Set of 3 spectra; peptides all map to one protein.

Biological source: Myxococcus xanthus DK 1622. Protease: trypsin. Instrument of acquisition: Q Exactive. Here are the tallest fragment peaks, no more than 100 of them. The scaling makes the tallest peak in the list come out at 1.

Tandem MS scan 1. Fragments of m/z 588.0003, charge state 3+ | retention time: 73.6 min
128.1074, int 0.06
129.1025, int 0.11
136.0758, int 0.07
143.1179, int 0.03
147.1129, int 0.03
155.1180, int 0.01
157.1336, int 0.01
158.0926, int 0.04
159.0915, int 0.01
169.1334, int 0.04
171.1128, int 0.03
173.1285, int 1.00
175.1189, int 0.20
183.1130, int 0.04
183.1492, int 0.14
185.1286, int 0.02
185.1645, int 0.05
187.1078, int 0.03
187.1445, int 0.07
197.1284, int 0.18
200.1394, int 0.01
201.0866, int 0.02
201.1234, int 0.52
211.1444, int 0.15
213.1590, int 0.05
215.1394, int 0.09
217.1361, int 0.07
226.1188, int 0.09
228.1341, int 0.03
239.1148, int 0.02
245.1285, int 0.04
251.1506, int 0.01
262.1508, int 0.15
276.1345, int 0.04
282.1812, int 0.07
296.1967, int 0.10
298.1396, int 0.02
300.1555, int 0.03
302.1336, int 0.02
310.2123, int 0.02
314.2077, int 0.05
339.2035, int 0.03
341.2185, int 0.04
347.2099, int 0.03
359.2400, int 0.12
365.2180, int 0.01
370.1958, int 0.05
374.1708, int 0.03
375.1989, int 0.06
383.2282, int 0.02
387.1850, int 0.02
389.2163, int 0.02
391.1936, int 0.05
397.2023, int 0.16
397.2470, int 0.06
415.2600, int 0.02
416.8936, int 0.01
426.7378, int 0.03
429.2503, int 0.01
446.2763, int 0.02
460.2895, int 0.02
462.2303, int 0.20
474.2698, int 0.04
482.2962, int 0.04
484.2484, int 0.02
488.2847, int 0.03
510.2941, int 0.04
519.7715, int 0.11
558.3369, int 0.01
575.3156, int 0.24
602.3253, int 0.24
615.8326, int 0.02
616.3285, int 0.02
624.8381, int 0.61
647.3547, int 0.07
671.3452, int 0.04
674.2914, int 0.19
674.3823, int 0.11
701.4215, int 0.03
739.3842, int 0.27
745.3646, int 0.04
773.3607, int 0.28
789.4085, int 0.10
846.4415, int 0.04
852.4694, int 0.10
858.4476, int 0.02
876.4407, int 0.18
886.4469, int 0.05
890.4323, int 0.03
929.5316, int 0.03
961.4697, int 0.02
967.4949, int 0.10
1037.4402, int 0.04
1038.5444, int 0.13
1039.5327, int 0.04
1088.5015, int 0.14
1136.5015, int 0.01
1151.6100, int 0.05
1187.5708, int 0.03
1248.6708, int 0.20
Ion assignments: 175.1189 -> y1 | 359.2400 -> y3 | 474.2698 -> y4 | 602.3253 -> y6 | 739.3842 -> y7 | 370.1958 -> y7++ | 852.4694 -> y8 | 426.7378 -> y8++ | 967.4949 -> y9 | 484.2484 -> y9++ | 519.7715 -> y10++ | 1151.6100 -> y11 | 1248.6708 -> y12 | 624.8381 -> y12++ | 201.1234 -> b2 | 314.2077 -> b3 | 158.0926 -> y1-NH3 | 615.8326 -> y12-H2O++ | 616.3285 -> y12-NH3++ | 183.1130 -> b2-H2O | 296.1967 -> b3-H2O | 397.2470 -> b4-H2O | 173.1285 -> a2 | 157.1336 -> internal-LA-CO | 169.1334 -> internal-VP-CO | 183.1492 -> internal-PL-CO | 185.1286 -> internal-LA | 185.1645 -> internal-VI-CO | 187.1445 -> internal-IT-CO | 197.1284 -> internal-VP | 211.1444 -> internal-PL | 213.1590 -> internal-VI | 215.1394 -> internal-IT | 251.1506 -> internal-IH | 282.1812 -> internal-PLA | 300.1555 -> internal-LAD | 310.2123 -> internal-VPL | 510.2941 -> internal-PLADI | 647.3547 -> internal-PLADIH
Suggested sequence: TVITVPLADIHGADALR (secure)

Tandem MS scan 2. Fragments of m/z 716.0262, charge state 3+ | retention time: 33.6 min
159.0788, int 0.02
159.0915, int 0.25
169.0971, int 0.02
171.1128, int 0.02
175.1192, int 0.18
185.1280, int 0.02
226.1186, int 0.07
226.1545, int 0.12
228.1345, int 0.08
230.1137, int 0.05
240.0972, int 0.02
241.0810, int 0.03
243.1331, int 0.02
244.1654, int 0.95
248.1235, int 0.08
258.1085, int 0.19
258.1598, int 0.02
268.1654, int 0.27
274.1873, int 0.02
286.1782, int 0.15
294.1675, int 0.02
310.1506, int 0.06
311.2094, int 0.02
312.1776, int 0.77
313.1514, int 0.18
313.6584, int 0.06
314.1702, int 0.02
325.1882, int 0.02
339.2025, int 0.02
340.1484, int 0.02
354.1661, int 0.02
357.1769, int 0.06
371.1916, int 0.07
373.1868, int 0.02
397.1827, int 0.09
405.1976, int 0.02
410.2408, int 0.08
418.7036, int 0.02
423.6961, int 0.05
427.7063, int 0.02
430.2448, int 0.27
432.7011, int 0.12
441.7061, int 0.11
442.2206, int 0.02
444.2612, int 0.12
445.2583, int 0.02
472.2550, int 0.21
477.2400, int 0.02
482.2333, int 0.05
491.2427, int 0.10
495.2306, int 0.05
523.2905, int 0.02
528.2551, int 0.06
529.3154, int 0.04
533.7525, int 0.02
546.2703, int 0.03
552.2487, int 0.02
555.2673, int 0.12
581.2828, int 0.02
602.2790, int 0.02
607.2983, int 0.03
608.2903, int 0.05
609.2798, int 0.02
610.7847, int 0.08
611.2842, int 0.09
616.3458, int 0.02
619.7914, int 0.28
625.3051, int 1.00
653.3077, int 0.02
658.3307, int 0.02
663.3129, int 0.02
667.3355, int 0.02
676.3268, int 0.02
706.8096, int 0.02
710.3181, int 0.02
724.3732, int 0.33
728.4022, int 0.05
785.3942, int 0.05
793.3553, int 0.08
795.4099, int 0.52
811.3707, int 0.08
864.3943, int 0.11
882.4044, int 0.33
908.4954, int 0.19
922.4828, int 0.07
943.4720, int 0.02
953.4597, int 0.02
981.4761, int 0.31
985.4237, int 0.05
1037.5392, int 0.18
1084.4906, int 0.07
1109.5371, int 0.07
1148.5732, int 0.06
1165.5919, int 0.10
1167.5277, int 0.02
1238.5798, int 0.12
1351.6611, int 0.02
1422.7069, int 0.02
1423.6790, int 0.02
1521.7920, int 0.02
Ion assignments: 175.1192 -> y1 | 312.1776 -> y2 | 528.2551 -> y4 | 625.3051 -> y5 | 313.1514 -> y5++ | 724.3732 -> y6 | 795.4099 -> y7 | 908.4954 -> y8 | 1037.5392 -> y9 | 1165.5919 -> y10 | 310.1506 -> b3 | 495.2306 -> b5 | 248.1235 -> b5++ | 552.2487 -> b6 | 653.3077 -> b7 | 710.3181 -> b8 | 811.3707 -> b9 | 882.4044 -> b10 | 441.7061 -> b10++ | 981.4761 -> b11 | 491.2427 -> b11++ | 1109.5371 -> b12 | 555.2673 -> b12++ | 1238.5798 -> b13 | 619.7914 -> b13++ | 1351.6611 -> b14 | 676.3268 -> b14++ | 1422.7069 -> b15 | 294.1675 -> y2-H2O | 607.2983 -> y5-H2O | 1148.5732 -> y10-NH3 | 793.3553 -> b9-H2O | 397.1827 -> b9-H2O++ | 864.3943 -> b10-H2O | 432.7011 -> b10-H2O++ | 482.2333 -> b11-H2O++ | 546.2703 -> b12-H2O++ | 610.7847 -> b13-H2O++ | 611.2842 -> b13-NH3++ | 667.3355 -> b14-H2O++ | 171.1128 -> internal-AV | 185.1280 -> internal-LA | 228.1345 -> internal-VQ | 230.1137 -> internal-GTA | 240.0972 -> internal-QE-H2O | 243.1331 -> internal-EL | 258.1085 -> internal-QE | 268.1654 -> internal-AVP | 314.1702 -> internal-ELA | 357.1769 -> internal-VQE | 371.1916 -> internal-QEL
Suggested sequence: TAHGQGTGTAVQELAVPTDHR (secure)

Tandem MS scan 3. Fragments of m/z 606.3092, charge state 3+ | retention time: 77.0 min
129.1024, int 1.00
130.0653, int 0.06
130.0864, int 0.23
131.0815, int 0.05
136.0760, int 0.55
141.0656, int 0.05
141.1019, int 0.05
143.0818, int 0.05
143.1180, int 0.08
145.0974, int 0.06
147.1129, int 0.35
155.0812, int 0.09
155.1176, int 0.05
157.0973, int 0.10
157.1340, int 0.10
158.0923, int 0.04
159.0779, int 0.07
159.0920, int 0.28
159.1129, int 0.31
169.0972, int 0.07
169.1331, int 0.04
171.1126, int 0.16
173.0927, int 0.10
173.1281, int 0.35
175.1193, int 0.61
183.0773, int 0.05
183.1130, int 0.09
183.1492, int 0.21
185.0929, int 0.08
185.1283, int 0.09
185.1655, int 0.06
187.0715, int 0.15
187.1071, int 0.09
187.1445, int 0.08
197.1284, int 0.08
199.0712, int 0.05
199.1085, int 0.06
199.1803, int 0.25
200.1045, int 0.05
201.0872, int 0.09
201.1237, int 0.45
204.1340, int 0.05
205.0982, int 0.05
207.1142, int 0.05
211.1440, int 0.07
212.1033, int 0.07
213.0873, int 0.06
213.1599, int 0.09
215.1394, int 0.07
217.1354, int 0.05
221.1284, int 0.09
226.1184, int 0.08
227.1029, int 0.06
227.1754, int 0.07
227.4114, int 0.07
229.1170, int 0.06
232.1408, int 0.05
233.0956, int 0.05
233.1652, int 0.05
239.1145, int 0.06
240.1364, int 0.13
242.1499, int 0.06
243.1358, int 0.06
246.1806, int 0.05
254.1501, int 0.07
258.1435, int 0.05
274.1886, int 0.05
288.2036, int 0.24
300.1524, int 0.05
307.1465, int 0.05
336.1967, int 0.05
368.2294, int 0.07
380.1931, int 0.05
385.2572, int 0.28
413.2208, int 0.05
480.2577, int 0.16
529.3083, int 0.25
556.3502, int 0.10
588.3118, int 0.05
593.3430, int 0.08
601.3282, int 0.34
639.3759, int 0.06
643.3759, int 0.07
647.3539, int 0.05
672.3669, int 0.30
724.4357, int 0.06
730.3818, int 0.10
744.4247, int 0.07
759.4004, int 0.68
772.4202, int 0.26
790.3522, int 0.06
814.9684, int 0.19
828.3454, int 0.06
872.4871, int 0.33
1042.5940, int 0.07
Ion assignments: 175.1193 -> y1 | 288.2036 -> y2 | 385.2572 -> y3 | 601.3282 -> y5 | 672.3669 -> y6 | 759.4004 -> y7 | 872.4871 -> y8 | 1042.5940 -> y10 | 157.0973 -> b2 | 258.1435 -> b3 | 158.0923 -> y1-NH3 | 368.2294 -> y3-NH3 | 240.1364 -> b3-H2O | 828.3454 -> b9-H2O | 129.1024 -> a2
Suggested sequence: GVTADAEMAVLSASEPIR (secure)

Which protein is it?
Aspartokinase (MXAN_4877, Q1D2T9).

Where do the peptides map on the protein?
TAHGQGTGTAVQELAVPTDHR (230-250), GVTADAEMAVLSASEPIR (253-270), TVITVPLADIHGADALR (300-316).

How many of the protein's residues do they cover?
The peptides cover 56 of the 397 residues, i.e. 14%.